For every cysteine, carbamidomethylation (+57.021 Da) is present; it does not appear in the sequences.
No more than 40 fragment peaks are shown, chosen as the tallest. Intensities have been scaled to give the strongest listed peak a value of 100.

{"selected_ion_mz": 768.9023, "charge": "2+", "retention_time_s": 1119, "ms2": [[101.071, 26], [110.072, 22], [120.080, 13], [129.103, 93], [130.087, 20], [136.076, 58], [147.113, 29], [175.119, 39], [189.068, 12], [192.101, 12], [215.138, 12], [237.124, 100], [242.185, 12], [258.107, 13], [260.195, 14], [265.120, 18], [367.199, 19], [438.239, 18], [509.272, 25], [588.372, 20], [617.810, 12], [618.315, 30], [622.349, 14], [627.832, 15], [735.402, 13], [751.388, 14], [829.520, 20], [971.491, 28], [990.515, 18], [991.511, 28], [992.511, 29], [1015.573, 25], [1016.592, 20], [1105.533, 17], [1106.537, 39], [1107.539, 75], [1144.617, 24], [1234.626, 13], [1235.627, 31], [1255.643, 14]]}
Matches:
1. TYQEGELQTQVLK [very strong, 99%]
Mods: none
Molecular formula: C67H109N17O24
Intensity explained: 46%
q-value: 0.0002
Protein's organism: Vibrio cholerae
Matched peaks: 147.11 -> y1; 260.20 -> y2; 588.37 -> y5; 829.52 -> y7; 1015.57 -> y9; 1144.62 -> y10; 265.12 -> b2; 129.10 -> y1-18; 130.09 -> y1-17; 242.19 -> y2-18; 1255.64 -> y11-17; 627.83 -> y11-18^2; 237.12 -> a2; 101.07 -> immonium Q; 136.08 -> immonium Y

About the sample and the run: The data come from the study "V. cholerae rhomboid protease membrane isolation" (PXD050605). The sample is from Vibrio cholerae O1 biovar El Tor str. N16961. The sample: strain: N16961; material: membrane fraction; fraction: gel band 10. The digestion used trypsin. Instrument: Orbitrap Fusion Lumos.